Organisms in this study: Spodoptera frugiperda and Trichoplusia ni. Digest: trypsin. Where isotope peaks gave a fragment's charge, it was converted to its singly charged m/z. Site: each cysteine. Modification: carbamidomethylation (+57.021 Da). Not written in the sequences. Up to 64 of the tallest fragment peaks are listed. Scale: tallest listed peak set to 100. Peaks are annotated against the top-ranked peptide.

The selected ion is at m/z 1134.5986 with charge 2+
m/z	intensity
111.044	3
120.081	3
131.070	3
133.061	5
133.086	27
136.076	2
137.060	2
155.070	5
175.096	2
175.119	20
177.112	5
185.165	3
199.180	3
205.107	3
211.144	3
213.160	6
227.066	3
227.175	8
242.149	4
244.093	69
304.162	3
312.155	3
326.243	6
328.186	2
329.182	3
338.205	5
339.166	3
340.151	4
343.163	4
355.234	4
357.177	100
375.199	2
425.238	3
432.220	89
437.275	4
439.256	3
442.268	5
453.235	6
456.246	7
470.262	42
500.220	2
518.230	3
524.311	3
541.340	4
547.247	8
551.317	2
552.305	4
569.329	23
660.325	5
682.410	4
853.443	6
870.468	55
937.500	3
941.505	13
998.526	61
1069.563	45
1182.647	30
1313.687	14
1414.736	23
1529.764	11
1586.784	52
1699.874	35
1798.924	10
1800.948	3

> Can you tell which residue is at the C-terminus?
R, that is, arginine.

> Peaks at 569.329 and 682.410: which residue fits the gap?
The difference is 113.081, which corresponds to leucine or isoleucine (L/I), residue mass 113.084.

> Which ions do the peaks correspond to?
[(175.12, "y1 +R"), (304.16, "y2 +E"), (375.20, "y3 +A"), (432.22, "y4 +G"), (547.25, "y5 +D"), (660.33, "y6 +L"), (870.47, "y8 +PL"), (941.51, "y9 +A"), (998.53, "y10 +G"), (1069.56, "y11 +A"), (1182.65, "y12 +L"), (1313.69, "y13 +M"), (1414.74, "y14 +T"), (1529.76, "y15 +D"), (1586.78, "y16 +G"), (1699.87, "y17 +L"), (1798.92, "y18 +V"), (244.09, "b2 +DQ"), (357.18, "b3 +L"), (470.26, "b4 +L"), (569.33, "b5 +V"), (682.41, "b6 +L"), (853.44, "y8-NH3"), (227.07, "b2-NH3"), (339.17, "b3-H2O"), (340.15, "b3-NH3"), (453.24, "b4-NH3"), (551.32, "b5-H2O"), (552.31, "b5-NH3"), (937.50, "b9-H2O"), (329.18, "a3"), (442.27, "a4"), (185.17, "internal LV-CO"), (199.18, "internal LL-CO"), (211.14, "internal PL"), (213.16, "internal LV"), (227.18, "internal LL"), (242.15, "internal QL"), (326.24, "internal LLV"), (355.23, "internal QLL"), (439.26, "internal PLLD")]

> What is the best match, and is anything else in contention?
DQLLVLGDTMLAGAPLLDGAER, very high

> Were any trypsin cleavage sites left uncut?
No missed sites.